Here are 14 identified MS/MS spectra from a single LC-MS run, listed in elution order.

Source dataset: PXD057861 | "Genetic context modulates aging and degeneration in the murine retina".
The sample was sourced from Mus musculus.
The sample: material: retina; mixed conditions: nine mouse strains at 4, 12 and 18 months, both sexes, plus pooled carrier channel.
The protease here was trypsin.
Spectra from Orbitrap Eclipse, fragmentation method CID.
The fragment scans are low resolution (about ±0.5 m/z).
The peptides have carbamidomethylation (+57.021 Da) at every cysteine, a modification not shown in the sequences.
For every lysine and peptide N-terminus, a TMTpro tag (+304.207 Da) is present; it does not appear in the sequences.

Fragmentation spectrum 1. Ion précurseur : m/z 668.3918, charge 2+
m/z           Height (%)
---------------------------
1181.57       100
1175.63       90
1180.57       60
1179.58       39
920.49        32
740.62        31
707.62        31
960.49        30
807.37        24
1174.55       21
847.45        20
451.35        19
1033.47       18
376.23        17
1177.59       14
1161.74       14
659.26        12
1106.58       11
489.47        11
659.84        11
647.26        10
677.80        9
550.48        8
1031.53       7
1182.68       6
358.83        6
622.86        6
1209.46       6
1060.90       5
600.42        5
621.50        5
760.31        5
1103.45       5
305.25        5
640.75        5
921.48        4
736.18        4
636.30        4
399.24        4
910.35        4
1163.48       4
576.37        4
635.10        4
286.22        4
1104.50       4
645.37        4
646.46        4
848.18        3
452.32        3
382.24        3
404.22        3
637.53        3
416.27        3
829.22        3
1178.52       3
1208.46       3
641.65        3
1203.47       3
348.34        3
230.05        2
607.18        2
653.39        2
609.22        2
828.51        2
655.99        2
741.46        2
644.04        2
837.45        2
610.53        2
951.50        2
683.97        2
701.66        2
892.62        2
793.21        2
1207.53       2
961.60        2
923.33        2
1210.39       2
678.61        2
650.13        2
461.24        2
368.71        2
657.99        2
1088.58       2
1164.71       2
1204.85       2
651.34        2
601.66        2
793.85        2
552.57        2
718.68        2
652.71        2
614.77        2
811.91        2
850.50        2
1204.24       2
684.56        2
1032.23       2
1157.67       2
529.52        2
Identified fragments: 286.22 (y2-17), 376.23 (b1), 399.24 (y3-17), 416.27 (y3), 489.47 (b2), 576.37 (b3), 600.42 (y5), 659.26 (parent-18(2+)), 760.31 (y6), 807.37 (b5), 847.45 (y7), 920.49 (b6), 921.48 (b6 M+1), 960.49 (y8), 961.60 (y8 M+1), 1033.47 (b7), 1161.74 (b8)
Ranking:
#1 ALSCAILQR | high
Elemental formula: C51[13C]7H103N15[15N]2O16S
Theoretical neutral mass: 1334.7665 Da
Precursor mass error: +1.9 ppm
Bond coverage: 8 of 8
From protein: Rootletin (Crocc, Q8CJ40)
Protein's organism: Mus musculus

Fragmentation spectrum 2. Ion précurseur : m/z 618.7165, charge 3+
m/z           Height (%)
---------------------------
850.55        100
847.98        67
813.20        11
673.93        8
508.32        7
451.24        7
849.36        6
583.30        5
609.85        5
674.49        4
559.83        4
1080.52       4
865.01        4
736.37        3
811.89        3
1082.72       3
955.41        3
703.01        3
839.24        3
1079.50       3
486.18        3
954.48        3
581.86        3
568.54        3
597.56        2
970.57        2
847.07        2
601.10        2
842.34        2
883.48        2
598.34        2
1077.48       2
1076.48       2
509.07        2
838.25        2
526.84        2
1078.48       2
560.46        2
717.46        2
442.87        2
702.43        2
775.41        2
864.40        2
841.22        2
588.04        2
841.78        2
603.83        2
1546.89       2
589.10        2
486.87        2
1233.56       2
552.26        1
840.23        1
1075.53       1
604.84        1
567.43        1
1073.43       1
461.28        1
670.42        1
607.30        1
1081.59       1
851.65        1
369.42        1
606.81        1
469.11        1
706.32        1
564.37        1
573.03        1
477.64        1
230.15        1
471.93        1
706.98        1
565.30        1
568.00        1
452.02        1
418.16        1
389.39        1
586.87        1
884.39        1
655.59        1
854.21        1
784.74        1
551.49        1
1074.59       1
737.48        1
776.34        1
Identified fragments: 451.24 (y1), 508.32 (y2), 673.93 (b6(2+)), 736.37 (y4), 883.48 (y5), 884.39 (y5 M+1), 954.48 (b3-17), 970.57 (y6)
Ranking:
#1 KFSFDLGK | fairly high
Elemental formula: C69[13C]21H143N13[15N]6O21
Theoretical neutral mass: 1853.1233 Da
Precursor mass error: +2.4 ppm
Bond coverage: 5 of 7
From protein: Peptidyl-prolyl cis-trans isomerase FKBP4 (Fkbp4, P30416)
Protein's organism: Mus musculus

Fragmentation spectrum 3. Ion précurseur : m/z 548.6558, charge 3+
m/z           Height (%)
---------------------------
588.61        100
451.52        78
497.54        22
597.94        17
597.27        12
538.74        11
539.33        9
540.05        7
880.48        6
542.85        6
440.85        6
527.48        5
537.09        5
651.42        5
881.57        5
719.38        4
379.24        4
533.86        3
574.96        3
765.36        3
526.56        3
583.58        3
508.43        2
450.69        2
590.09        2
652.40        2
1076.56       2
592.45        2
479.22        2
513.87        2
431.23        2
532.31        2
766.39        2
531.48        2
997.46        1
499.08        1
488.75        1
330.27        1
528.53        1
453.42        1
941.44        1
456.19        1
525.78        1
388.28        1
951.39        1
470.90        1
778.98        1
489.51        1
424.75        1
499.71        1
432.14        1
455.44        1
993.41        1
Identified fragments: 451.52 (y1), 497.54 (b6(2+)), 538.74 (b7-18(2+)), 539.33 (b2), 542.85 (parent-18(3+)), 588.61 (b8-18(2+)), 597.27 (b8(2+) or y8(2+)), 651.42 (y3), 652.40 (y3 M+1), 765.36 (b4), 766.39 (b4 M+1), 880.48 (b5), 1076.56 (b7-18)
Ranking:
#1 FSPEDLTVK | high
Elemental formula: C63[13C]14H124N12[15N]4O22
Theoretical neutral mass: 1642.9427 Da
Precursor mass error: +1.7 ppm
Bond coverage: 5 of 8
From protein: Alpha-crystallin A chain (Cryaa, P24622)
Protein's organism: Mus musculus

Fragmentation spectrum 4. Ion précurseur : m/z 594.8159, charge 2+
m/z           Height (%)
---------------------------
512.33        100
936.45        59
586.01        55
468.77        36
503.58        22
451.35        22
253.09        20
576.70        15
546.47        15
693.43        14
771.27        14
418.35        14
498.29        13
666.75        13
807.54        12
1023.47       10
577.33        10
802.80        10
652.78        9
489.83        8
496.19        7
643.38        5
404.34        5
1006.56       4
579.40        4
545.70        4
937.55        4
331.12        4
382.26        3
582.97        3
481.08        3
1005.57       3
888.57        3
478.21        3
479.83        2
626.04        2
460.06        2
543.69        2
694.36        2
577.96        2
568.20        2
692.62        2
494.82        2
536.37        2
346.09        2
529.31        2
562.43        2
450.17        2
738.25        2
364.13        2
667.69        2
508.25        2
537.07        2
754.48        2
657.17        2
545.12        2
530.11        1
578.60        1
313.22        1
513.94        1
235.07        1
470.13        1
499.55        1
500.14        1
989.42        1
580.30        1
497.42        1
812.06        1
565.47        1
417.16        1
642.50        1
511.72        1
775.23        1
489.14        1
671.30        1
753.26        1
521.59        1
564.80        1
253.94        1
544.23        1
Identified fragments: 253.09 (y2), 382.26 (y3), 418.35 (b1), 478.21 (y4-18), 496.19 (y4), 546.47 (b2), 586.01 (parent-18(2+)), 643.38 (y5), 693.43 (b3), 694.36 (b3 M+1), 771.27 (y6), 807.54 (b4), 936.45 (b5), 937.55 (b5 M+1), 1005.57 (b6-18), 1006.56 (b6-17), 1023.47 (b6)
Ranking:
#1 IQFNESF | high
Elemental formula: C49[13C]7H82N10[15N]2O16
Theoretical neutral mass: 1187.6147 Da
Precursor mass error: +2.1 ppm
Bond coverage: 6 of 6
From protein: Cytochrome c oxidase subunit 4 isoform 1, mitochondrial (Cox4i1, P19783)
Protein's organism: Mus musculus

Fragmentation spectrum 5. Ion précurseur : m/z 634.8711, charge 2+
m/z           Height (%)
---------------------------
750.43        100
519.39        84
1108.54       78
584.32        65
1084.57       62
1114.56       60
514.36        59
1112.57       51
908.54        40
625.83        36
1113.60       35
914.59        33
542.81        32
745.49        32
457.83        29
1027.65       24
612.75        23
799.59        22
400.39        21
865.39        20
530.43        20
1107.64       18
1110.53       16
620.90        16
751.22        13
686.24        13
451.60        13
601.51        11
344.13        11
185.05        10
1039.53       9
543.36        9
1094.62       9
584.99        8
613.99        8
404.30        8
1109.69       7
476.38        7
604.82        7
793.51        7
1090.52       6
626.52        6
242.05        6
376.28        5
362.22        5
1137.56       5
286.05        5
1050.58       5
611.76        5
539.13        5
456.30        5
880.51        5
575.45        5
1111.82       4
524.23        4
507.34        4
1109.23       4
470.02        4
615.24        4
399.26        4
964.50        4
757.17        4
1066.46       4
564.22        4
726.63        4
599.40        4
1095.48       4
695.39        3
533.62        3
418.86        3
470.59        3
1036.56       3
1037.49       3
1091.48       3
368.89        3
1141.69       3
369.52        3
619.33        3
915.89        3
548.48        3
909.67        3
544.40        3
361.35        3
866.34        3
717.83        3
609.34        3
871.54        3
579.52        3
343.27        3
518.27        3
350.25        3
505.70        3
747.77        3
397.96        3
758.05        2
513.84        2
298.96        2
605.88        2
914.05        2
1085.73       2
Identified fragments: 343.27 (y2-18), 344.13 (y2-17), 361.35 (y2), 376.28 (a1), 404.30 (b1), 519.39 (b2), 524.23 (y3), 625.83 (parent-18(2+)), 745.49 (b4), 750.43 (y5), 865.39 (y6), 866.34 (y6 M+1), 880.51 (a5), 908.54 (b5), 909.67 (b5 M+1), 1094.62 (b6), 1095.48 (b6 M+1)
Ranking:
#1 VDLLYWR | fairly high
Elemental formula: C55[13C]7H94N12[15N]2O14
Theoretical neutral mass: 1267.7249 Da
Precursor mass error: +2.1 ppm
Bond coverage: 5 of 6
From protein: Reticulon-4 (Rtn4, Q99P72)
Protein's organism: Mus musculus

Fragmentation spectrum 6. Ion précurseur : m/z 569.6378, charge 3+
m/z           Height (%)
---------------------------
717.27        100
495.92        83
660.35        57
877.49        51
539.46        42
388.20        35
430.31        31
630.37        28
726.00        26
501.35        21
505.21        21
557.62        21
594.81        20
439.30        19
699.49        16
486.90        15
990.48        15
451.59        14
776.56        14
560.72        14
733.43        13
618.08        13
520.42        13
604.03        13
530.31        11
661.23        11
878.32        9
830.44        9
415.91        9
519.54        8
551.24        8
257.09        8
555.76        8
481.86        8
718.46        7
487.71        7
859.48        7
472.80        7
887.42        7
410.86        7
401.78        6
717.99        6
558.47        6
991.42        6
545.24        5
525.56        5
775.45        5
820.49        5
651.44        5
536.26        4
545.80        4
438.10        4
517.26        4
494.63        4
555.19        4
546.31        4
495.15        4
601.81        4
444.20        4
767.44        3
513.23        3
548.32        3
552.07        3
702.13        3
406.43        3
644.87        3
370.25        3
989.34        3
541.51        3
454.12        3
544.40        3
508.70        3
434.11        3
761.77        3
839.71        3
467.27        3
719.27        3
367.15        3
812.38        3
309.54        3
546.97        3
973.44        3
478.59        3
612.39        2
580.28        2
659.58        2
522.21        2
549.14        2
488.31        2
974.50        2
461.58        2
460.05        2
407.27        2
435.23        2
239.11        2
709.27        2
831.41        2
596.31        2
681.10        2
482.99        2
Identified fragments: 257.09 (y2), 388.20 (y3), 415.91 (y7(2+)), 430.31 (b6-18(2+)), 439.30 (b6(2+)), 486.90 (b7-18(2+)), 495.92 (b7(2+)), 501.35 (y4), 505.21 (b2), 530.31 (b8-18(2+)), 539.46 (b8(2+)), 594.81 (b9-18(2+)), 604.03 (b9(2+)), 630.37 (y5), 660.35 (b10(2+)), 717.27 (y6), 726.00 (b11(2+)), 733.43 (b4), 776.56 (b12(2+)), 820.49 (b5), 830.44 (y7), 831.41 (y7 M+1), 877.49 (b6), 878.32 (b6 M+1), 887.42 (y8), 990.48 (b7), 991.42 (b7 M+1)
Ranking:
#1 TVLDSGISELMTH | high
Elemental formula: C67[13C]7H124N16[15N]2O25S
Theoretical neutral mass: 1705.8881 Da
Precursor mass error: +2.0 ppm
Bond coverage: 10 of 12
From protein: Alpha-crystallin A chain (Cryaa, P24622)
Protein's organism: Mus musculus

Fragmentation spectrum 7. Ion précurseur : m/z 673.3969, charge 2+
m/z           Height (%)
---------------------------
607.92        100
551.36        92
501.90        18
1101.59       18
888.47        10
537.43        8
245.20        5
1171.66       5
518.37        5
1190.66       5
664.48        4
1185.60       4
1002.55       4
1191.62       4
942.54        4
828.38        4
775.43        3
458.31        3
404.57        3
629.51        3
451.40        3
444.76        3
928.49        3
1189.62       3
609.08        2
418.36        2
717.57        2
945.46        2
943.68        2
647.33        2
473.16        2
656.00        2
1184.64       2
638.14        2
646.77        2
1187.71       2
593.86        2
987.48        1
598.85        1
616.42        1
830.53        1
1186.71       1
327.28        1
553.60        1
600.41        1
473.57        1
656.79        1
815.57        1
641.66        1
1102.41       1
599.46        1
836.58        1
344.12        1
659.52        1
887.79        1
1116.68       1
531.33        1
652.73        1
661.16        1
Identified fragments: 245.20 (y2), 458.31 (y5), 518.37 (b2), 664.48 (parent-18(2+)), 775.43 (b4), 828.38 (y8), 888.47 (b5), 928.49 (b6-17), 942.54 (y9), 943.68 (y9 M+1), 945.46 (b6), 1002.55 (b7), 1101.59 (b8), 1102.41 (b8 M+1)
Ranking:
#1 VNPCIGGVIL | fairly high
Elemental formula: C54[13C]7H105N13[15N]2O16S
Theoretical neutral mass: 1344.7760 Da
Precursor mass error: +2.4 ppm
Bond coverage: 7 of 9

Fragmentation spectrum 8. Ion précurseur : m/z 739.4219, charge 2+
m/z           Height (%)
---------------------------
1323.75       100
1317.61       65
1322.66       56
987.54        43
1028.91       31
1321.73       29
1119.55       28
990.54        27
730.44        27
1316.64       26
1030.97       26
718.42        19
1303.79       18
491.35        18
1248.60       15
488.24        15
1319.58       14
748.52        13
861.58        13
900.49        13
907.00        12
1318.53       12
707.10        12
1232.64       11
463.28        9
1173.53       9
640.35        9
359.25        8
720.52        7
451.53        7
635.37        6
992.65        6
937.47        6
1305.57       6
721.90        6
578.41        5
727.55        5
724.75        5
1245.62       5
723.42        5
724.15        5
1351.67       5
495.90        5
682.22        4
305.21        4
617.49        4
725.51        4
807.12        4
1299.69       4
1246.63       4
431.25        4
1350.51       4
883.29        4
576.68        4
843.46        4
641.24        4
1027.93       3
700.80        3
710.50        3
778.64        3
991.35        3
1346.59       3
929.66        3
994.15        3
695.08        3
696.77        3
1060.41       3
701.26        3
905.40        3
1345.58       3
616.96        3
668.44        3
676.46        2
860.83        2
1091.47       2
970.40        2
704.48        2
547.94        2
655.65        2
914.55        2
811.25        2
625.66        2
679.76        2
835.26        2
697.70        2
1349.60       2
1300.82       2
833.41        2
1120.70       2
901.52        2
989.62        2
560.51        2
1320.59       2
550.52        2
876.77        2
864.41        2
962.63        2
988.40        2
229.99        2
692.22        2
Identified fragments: 359.25 (y3), 463.28 (a1), 488.24 (y4), 491.35 (b1), 578.41 (b2), 635.37 (b3), 720.52 (a4), 730.44 (y6 or b4-18), 748.52 (b4), 861.58 (b5), 900.49 (y8), 901.52 (y8 M+1), 987.54 (y9), 988.40 (y9 M+1), 990.54 (b6), 991.35 (b6 M+1), 1119.55 (b7), 1120.70 (b7 M+1), 1232.64 (b8), 1303.79 (b9)
Ranking:
#1 WSGLLEELAR | high
Elemental formula: C61[13C]7H109N15[15N]2O19
Theoretical neutral mass: 1476.8261 Da
Precursor mass error: +2.1 ppm
Bond coverage: 9 of 9
From protein: ATP-dependent 6-phosphofructokinase, platelet type (Pfkp, Q9WUA3)
Protein's organism: Mus musculus

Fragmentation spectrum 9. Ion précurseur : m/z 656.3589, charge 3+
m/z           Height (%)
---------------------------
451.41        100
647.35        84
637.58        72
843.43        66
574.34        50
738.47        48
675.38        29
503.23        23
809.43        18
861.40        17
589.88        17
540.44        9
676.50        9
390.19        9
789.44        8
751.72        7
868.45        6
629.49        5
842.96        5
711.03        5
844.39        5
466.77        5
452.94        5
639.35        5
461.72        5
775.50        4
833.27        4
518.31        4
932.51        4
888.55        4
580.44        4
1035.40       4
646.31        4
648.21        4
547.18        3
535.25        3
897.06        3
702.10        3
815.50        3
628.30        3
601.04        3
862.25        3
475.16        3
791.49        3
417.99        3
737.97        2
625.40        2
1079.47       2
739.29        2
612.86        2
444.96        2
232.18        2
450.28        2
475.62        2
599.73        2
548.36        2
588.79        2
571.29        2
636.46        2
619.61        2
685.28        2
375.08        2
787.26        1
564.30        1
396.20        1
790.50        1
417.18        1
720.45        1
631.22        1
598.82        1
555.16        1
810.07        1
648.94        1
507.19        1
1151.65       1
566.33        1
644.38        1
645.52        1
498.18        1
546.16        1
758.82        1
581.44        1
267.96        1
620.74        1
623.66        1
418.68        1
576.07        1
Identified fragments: 232.18 (y2), 390.19 (a1), 444.96 (y7(2+)), 518.31 (y8(2+)), 540.44 (b7(2+)), 547.18 (y4), 589.88 (b8(2+)), 625.40 (y10(2+)), 637.58 (b9-18(2+)), 711.03 (b10(2+)), 789.44 (y6), 790.50 (y6 M+1), 815.50 (b5-18), 868.45 (b12(2+)), 888.55 (y7), 897.06 (b13(2+)), 932.51 (b6), 1035.40 (y8), 1079.47 (b7)
Ranking:
#1 LSVNDVFVIEEWGR | fairly high
Elemental formula: C84[13C]7H140N20[15N]2O26
Theoretical neutral mass: 1966.0485 Da
Precursor mass error: +3.3 ppm
Bond coverage: 7 of 13
From protein: Peroxiredoxin-5, mitochondrial (Prdx5, P99029)
Protein's organism: Mus musculus

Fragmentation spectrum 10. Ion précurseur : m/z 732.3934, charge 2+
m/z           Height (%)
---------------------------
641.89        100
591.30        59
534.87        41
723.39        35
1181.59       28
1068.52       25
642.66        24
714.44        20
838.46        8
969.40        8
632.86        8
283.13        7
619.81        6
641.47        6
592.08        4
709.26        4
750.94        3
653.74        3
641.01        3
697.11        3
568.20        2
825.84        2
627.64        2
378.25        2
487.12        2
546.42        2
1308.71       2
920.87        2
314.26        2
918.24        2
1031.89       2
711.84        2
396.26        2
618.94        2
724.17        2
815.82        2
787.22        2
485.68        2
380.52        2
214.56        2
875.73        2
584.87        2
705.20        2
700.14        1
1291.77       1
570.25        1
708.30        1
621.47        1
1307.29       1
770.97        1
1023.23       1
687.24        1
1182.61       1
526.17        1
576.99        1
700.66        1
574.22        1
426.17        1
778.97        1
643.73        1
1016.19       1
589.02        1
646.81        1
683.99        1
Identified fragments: 283.13 (y2), 378.25 (y3-18), 546.42 (b2), 709.26 (b3), 723.39 (parent-18(2+)), 838.46 (b4), 969.40 (b5), 1068.52 (b6), 1181.59 (b7), 1182.61 (b7 M+1)
Ranking:
#1 QLYEMVLTY | high
Elemental formula: C62[13C]7H107N11[15N]2O19S
Theoretical neutral mass: 1462.7702 Da
Precursor mass error: +1.4 ppm
Bond coverage: 6 of 8
From protein: Tripeptidyl-peptidase 2 (Tpp2, Q64514)
Protein's organism: Mus musculus

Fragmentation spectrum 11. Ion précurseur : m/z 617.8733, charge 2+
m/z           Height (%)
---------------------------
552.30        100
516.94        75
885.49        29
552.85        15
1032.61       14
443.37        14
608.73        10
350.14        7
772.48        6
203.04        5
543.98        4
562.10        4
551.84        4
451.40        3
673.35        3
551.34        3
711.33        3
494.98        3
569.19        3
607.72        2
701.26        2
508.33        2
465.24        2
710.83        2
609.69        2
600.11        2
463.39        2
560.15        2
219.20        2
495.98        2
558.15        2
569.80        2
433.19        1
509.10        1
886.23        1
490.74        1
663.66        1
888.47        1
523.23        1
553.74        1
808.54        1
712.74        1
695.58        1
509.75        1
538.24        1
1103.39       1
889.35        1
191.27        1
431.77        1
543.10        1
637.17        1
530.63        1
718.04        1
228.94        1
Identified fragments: 203.04 (y2), 350.14 (y3), 608.73 (parent-18(2+)), 673.35 (y6), 772.48 (b4), 885.49 (b5), 1032.61 (b6)
Ranking:
#1 QEPLLFAL | high
Elemental formula: C53[13C]7H96N10[15N]2O15
Theoretical neutral mass: 1233.7294 Da
Precursor mass error: +2.2 ppm
Bond coverage: 4 of 7
From protein: RNA-binding protein Ro60 (RO60, O08848)
Protein's organism: Mus musculus

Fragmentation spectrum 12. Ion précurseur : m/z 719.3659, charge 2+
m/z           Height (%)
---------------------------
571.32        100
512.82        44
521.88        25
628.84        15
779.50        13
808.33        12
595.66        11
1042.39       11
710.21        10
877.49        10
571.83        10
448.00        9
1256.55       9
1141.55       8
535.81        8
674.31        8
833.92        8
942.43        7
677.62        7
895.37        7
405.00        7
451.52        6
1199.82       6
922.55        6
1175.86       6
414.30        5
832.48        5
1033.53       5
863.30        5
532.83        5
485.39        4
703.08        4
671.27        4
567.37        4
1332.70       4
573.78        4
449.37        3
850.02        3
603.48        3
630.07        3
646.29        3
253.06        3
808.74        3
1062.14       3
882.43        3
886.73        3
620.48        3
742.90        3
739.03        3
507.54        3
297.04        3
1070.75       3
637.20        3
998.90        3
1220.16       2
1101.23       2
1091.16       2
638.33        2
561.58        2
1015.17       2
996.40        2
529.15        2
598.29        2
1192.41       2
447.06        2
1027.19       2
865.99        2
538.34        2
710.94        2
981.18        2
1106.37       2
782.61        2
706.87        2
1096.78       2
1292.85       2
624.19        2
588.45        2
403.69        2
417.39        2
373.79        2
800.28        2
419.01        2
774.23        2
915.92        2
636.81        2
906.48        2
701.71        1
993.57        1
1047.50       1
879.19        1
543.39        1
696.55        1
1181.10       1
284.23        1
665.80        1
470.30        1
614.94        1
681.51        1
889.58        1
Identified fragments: 297.04 (y2), 710.21 (parent-18(2+)), 808.33 (b4), 877.49 (b5-18), 895.37 (b5), 1042.39 (b6), 1141.55 (b7), 1256.55 (b8)
Ranking:
#1 NIFESFVDY | fairly high
Elemental formula: C62[13C]7H97N11[15N]2O20
Theoretical neutral mass: 1436.7148 Da
Precursor mass error: +1.7 ppm
Bond coverage: 5 of 8
From protein: Ubiquitin carboxyl-terminal hydrolase 7 (Usp7, Q6A4J8)
Protein's organism: Mus musculus

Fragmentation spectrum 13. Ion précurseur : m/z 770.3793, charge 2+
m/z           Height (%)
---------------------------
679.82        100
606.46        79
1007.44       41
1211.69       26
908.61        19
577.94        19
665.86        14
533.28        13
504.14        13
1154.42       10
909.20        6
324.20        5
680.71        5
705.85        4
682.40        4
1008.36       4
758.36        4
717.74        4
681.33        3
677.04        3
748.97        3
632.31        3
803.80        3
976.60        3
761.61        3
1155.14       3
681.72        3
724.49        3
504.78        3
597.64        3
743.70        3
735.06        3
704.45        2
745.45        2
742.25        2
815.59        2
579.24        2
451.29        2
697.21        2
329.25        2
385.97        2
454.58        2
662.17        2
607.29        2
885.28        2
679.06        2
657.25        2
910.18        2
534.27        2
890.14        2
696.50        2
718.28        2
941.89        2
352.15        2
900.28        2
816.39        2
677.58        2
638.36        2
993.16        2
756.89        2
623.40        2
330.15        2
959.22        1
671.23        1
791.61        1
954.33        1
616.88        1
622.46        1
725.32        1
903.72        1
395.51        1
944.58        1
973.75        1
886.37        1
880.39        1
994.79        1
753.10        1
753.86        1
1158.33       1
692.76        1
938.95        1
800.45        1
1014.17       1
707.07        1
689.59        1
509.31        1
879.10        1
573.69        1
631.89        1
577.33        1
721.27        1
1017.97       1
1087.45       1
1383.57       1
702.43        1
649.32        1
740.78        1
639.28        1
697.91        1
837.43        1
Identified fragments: 329.25 (y2), 533.28 (y4), 534.27 (y4 M+1), 632.31 (y5), 745.45 (b3), 761.61 (parent-18(2+)), 908.61 (b4), 1007.44 (b5), 1008.36 (b5 M+1), 1154.42 (b6), 1211.69 (b7)
Ranking:
#1 YYNYVFGFY | high
Elemental formula: C73[13C]7H99N11[15N]2O18
Theoretical neutral mass: 1538.7407 Da
Precursor mass error: +2.2 ppm
Bond coverage: 5 of 8
From protein: Beta-hexosaminidase subunit beta (Hexb, P20060)
Protein's organism: Mus musculus

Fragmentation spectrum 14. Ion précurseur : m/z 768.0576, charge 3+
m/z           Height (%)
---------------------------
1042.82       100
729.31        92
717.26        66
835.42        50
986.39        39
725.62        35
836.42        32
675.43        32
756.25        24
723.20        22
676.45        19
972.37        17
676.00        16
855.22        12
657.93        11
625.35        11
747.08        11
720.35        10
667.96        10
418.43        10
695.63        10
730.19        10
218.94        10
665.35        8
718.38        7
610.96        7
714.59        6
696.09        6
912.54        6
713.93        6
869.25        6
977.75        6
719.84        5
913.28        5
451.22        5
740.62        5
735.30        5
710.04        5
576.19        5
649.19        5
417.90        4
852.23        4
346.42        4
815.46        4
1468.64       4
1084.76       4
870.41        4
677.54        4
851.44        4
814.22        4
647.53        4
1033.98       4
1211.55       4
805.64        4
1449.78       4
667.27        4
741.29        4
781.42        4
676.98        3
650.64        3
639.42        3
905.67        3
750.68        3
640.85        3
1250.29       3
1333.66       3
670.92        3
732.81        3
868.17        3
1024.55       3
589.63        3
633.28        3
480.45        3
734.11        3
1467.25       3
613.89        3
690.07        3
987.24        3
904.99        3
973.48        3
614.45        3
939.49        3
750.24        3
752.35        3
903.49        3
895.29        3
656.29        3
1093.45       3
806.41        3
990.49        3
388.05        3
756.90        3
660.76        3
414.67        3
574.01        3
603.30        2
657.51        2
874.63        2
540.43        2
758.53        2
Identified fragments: 218.94 (y2), 418.43 (b1 or b5(2+)), 667.96 (b9(2+)), 675.43 (b4), 717.26 (b10(2+)), 741.29 (y6), 835.42 (b5), 836.42 (b5 M+1), 851.44 (y7-18), 855.22 (b12(2+)), 986.39 (b14(2+)), 1042.82 (b15(2+))
Ranking:
#1 LTGVCPQCNVQFDFLTV | fairly high
Elemental formula: C96[13C]7H161N23[15N]2O30S2
Theoretical neutral mass: 2301.1458 Da
Precursor mass error: +2.2 ppm
Bond coverage: 8 of 16
From protein: ABC-type organic anion transporter ABCA8A (Abca8a, Q8K442)
Protein's organism: Mus musculus